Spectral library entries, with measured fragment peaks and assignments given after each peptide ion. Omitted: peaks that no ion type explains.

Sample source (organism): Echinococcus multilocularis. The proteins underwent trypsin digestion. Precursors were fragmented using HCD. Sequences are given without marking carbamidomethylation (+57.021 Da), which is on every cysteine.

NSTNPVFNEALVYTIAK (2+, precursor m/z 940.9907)
m/z=136.076 height=28 ann=imm. Y
m/z=147.113 height=26 ann=y1
m/z=169.134 height=62 ann=int. PV-CO
m/z=174.087 height=46 ann=a2
m/z=184.072 height=14 ann=b2-H2O
m/z=197.129 height=39 ann=int. PV
m/z=202.082 height=100 ann=b2
m/z=216.098 height=29 ann=int. TN
m/z=218.150 height=40 ann=y2
m/z=285.119 height=76 ann=b3-H2O
m/z=303.130 height=18 ann=b3
m/z=311.171 height=22 ann=int. NPV
m/z=315.130 height=16 ann=int. NEA
m/z=331.234 height=19 ann=y3
m/z=399.163 height=34 ann=b4-H2O
m/z=400.147 height=15 ann=b4-NH3
m/z=417.174 height=14 ann=b4
m/z=428.216 height=15 ann=int. NEAL
m/z=432.281 height=34 ann=y4
m/z=458.241 height=15 ann=int. NPVF
m/z=587.278 height=21 ann=int. PVFNE
m/z=595.349 height=56 ann=y5
m/z=658.323 height=30 ann=int. PVFNEA
m/z=694.417 height=29 ann=y6
m/z=807.504 height=22 ann=y7
m/z=878.537 height=31 ann=y8
m/z=1007.573 height=20 ann=y9
m/z=1121.618 height=39 ann=y10
m/z=1268.686 height=46 ann=y11
m/z=1464.809 height=40 ann=y13
How sure: almost certain, 99%